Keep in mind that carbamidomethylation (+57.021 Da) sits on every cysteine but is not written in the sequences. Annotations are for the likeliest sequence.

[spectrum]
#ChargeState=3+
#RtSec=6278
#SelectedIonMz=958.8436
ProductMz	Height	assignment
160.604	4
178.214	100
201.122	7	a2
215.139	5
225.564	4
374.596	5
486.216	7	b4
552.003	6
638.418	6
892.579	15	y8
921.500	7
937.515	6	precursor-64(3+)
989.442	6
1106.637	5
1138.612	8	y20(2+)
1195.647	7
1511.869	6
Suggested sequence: DLEQLAK(gg)M(ox)LGHSADETIGVVHLVLR, probability 60%; anything else, probability 40%

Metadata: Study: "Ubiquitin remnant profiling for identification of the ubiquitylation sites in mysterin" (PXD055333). Origin (species): Homo sapiens. Enzyme: trypsin. Recorded with HCD fragmentation (instrument: Orbitrap Fusion Lumos).